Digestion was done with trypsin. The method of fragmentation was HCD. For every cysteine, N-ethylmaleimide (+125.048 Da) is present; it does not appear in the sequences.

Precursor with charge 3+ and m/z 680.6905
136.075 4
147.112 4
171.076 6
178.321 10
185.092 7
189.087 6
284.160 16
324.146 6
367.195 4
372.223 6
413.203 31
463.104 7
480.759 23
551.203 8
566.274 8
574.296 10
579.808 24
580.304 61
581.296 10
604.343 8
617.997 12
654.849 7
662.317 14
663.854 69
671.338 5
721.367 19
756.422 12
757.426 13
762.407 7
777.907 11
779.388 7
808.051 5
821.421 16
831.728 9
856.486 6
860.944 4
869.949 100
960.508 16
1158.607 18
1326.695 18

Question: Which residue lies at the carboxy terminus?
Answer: Lysine, K.

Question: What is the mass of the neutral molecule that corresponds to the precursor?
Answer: 2039.050 Da, obtained as 3 × (m/z − 1.00728).

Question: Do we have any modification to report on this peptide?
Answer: None to report.

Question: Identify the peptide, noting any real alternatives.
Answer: STLPSLDPAPTPTSATAERK (99%)

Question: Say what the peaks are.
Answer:
869.949: y17^2+
663.854: y13^2+
580.304: y17^3+
413.203: int. PSLD
579.808: y11^2+
480.759: y9^2+
721.367: y14^2+
1326.695: y13
1158.607: y11
960.508: y9
284.160: b3-H2O
821.421: y16^2+
617.997: y18^3+
777.907: y15^2+
604.343: y5
762.407: y7
654.849: y13-H2O^2+
185.092: int. PS
189.087: b2
171.076: b2-H2O
860.944: y17-H2O^2+
367.195: int. PAPT
147.112: y1